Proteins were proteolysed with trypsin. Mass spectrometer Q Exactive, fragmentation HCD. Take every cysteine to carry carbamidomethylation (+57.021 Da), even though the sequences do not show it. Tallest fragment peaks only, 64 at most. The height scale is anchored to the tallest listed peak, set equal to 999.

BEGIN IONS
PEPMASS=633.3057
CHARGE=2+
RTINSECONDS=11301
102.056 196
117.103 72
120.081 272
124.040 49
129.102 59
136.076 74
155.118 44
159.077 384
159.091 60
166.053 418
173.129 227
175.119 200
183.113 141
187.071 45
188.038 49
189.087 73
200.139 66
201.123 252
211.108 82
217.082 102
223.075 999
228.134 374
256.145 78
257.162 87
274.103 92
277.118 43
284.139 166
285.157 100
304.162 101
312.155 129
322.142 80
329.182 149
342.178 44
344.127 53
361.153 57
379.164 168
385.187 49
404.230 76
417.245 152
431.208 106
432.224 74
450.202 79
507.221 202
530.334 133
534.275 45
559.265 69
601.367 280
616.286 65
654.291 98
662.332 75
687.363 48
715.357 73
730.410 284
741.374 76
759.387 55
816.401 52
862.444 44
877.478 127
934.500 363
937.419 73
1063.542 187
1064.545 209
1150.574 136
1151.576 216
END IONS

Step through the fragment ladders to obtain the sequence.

Neutral precursor mass: 1264.597 Da, from m/z 633.3057 at charge 2+.

The y ions, taken from the C-terminus, build up from water plus a proton (19.018):
y1 166.053: +147.035 = M(+15.99)
y2 223.075: +57.022 = G
y3 322.142: +99.067 = V
y4 379.164: +57.022 = G
y5 450.202: +71.038 = A
y6 507.221: +57.019 = G
y7 654.291: +147.070 = F
y9 937.419: +283.128 = a gap (could be P + W, in either order)
MH+ exceeds the last y ion by 328.19, corresponding to residues left unassigned

b ions, from the N-terminus, starting at a proton (1.007):
b2 228.134: +227.127 = a gap (could be A + R, or L/I + N, or Q + V, in either order)
b3 329.182: +101.048 = T
b? 759.387: +430.205 = residues left unassigned
b? 816.401: +57.014 = G

From these steps alone: [gap 227.127]T[gap 283.128]FGAGVGM(+15.99).

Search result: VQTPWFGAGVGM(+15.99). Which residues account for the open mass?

227.127: VQ, 227.127 by calculation
283.128: PW, 283.132 by calculation
Peptide mass: 1264.591 Da (calculated).

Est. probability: 99%
Peak assignments: y(1)-CH4SO (102.056), immonium F (120.081), y(2)-CH4SO (159.077), immonium W (159.091), y(1) (166.053), a(2) (200.139), b(2)-NH3 (211.108), y(2) (223.075), b(2) (228.134), internal GAGV (285.157), b(3)-NH3 (312.155), y(3) (322.142), b(3) (329.182), y(4)-H2O (361.153), y(4) (379.164), internal TPW (385.187), internal PWF (431.208), y(5) (450.202), y(6) (507.221), internal PWFGA (559.265), internal PWFGAG (616.286), y(7) (654.291), b(6)-H2O (741.374), b(6) (759.387), b(7) (816.401), y(9) (937.419)